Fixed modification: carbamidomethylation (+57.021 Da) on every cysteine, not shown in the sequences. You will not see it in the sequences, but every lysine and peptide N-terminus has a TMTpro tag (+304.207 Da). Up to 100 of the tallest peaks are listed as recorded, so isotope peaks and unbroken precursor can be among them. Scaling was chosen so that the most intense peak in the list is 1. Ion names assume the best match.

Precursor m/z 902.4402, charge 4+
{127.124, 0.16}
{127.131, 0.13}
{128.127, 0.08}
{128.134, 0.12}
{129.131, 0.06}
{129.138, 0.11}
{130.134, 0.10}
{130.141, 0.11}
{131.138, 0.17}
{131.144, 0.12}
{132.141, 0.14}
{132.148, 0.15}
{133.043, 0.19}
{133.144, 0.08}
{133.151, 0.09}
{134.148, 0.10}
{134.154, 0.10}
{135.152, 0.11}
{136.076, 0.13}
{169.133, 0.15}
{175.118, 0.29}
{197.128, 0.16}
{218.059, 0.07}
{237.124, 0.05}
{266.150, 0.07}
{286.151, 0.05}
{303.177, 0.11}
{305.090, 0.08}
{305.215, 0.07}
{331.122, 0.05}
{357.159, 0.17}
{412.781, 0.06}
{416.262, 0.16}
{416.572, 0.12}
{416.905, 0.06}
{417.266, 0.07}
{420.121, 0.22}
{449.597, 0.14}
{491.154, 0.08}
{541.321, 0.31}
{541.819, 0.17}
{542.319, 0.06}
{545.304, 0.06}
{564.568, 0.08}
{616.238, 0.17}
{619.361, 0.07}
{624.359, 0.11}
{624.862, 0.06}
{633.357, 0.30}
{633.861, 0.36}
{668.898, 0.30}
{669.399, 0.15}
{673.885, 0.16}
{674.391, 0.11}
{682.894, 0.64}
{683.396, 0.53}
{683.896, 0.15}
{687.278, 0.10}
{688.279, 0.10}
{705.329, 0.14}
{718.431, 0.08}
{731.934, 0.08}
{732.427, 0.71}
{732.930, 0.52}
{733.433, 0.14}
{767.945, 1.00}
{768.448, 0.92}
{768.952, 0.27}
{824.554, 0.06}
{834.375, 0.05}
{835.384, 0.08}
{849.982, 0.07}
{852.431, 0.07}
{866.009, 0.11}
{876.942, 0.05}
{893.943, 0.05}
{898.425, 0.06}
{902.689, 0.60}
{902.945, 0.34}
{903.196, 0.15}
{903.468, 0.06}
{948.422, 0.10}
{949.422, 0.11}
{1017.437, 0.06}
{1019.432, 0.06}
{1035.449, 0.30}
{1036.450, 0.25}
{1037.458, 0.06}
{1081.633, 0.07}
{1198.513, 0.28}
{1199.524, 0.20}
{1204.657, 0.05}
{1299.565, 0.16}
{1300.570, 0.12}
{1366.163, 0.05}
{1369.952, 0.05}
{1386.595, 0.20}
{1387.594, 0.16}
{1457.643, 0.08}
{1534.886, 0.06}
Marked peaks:
y1 +R 175.118
y2 +Q 303.177
y3 +L 416.262
y4 +E 545.304
y5 +C 705.329
y6 +E 834.375
y7 +N 948.422
y8 +S 1035.449
y9 +Y 1198.513
y10 +T 1299.565
y11 +S 1386.595
y12 +A 1457.643
b2 +KS 824.554
b2++ 412.781
b4 +PC 1081.633
b4++ 541.321
b6++ +PS 633.357
b7++ +V 682.894
b8++ +V 732.427
b9 +A 1534.886
b9++ 767.945
b11++ +PV 866.009
y2-NH3 286.151
y8-H2O 1017.437
b6-H2O++ 624.359
b7-H2O++ 673.885
int. PV-CO 169.133
int. PV 197.128
int. CG 218.059
int. CGS 305.090
int. SNE 331.122
int. PVC 357.159
int. CGSD 420.121
int. SNEC 491.154
int. PVCGSD 616.238
imm. C(cam) 133.043
imm. Y 136.076
cleaved tag 305.215
reporter 127.124
reporter 127.131
reporter 128.127
reporter 128.134
reporter 129.131
reporter 129.138
reporter 130.134
reporter 130.141
reporter 131.138
reporter 131.144
reporter 132.141
reporter 132.148
reporter 133.144
reporter 133.151
reporter 134.148
reporter 134.154
reporter 135.152
y3 isotope 417.266
b4++ isotope 541.819
b4++ 2nd isotope 542.319
b6-H2O++ isotope 624.862
b6++ isotope 633.861
b7-H2O++ isotope 674.391
b7++ isotope 683.396
b7++ 2nd isotope 683.896
b8++ isotope 732.930
b8++ 2nd isotope 733.433
b9++ isotope 768.448
b9++ 2nd isotope 768.952
y7 isotope 949.422
y8 isotope 1036.450
y8 2nd isotope 1037.458
y9 isotope 1199.524
y10 isotope 1300.570
y11 isotope 1387.594
Rank 1: KSPCPSVVAPVCGSDASTYSNECELQR (0.99)
Elemental formula: C138[13C]14H246N38[15N]4O52S3
Calculated mass: 3605.7409 Da
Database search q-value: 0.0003
Protein match: Agrin (AGRN, O00468)
Residues: 199-225
Measured neutral mass: 3605.732 Da
Stretches of unproven order: K1-S2, P3-C4, P5-S6, P10-V11, C12-D15

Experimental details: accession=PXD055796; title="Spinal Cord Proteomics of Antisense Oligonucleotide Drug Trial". The sample derives from Homo sapiens. Digestion: trypsin. Spectra were acquired by HCD fragmentation; the instrument was Orbitrap Astral.